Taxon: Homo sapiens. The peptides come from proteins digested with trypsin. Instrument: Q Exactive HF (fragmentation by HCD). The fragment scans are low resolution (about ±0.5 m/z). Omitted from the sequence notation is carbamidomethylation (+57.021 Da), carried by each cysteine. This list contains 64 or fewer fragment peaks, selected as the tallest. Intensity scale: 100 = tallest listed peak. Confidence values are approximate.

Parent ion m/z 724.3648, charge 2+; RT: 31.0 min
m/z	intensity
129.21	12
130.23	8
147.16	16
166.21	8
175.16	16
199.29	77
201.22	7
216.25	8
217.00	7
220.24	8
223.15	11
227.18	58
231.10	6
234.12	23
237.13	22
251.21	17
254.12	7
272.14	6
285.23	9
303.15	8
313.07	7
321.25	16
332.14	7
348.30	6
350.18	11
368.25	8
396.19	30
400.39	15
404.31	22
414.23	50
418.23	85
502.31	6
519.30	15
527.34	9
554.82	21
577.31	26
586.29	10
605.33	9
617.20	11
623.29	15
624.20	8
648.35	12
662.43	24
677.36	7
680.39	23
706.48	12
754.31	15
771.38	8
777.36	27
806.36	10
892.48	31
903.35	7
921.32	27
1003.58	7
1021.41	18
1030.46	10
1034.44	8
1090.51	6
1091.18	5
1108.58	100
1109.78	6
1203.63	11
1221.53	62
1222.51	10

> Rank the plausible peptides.
LLLSEDEEDTKR 99%

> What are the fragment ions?
175.16 = y1, 199.29 = a2, 227.18 = b2, 285.23 = y2-H2O, 303.15 = y2, 404.31 = y3, 502.31 = y4-NH3, 519.30 = y4, 554.82 = y9^2, 648.35 = y5, 777.36 = y6, 892.48 = y7, 1003.58 = y8-H2O, 1021.41 = y8, 1090.51 = y9-H2O, 1108.58 = y9, 1221.53 = y10, 1222.51 = y10+i

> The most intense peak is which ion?
m/z 1108.58 corresponds to y9, i.e. the last 9 residues (SEDEEDTKR), charge 1+.